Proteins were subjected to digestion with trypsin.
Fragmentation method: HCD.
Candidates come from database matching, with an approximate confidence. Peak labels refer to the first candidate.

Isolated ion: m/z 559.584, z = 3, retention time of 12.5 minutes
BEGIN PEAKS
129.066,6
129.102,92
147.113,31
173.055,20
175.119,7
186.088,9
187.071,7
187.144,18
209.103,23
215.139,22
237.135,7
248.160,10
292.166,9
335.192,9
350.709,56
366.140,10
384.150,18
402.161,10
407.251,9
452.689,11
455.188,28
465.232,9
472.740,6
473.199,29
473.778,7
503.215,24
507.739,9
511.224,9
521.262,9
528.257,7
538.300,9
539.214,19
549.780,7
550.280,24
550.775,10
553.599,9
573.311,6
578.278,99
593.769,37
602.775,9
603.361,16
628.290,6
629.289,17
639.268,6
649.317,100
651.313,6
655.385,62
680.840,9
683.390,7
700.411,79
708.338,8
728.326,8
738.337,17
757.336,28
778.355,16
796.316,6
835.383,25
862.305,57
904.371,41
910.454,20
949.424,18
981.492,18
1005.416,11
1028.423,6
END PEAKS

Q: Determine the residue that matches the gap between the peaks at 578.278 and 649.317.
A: Delta = 71.039; match: alanine (A) (residue mass 71.037).

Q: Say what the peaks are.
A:
147.113,y1
248.160,y2
335.192,y3
521.262,y5
578.278,y6
649.317,y7
778.355,y8
835.383,y9
949.424,y10
602.775,y13++
129.066,b2
186.088,b3
402.161,b5
473.199,b6
728.326,b9
1028.423,b12
129.102,y1-H2O
593.769,y13-H2O++
629.289,y14-H2O++
384.150,b5-H2O
455.188,b6-H2O
639.268,b8-H2O

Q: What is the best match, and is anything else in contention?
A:
1. AGGTDAPSANGEAGGESTK - 0.99

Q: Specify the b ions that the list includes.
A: b2, b3, b5, b6, b9 and b12.

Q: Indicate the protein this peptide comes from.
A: DnaJ homolog subfamily B member 12 (DNAJB12, Q9NXW2), residues 74 to 92.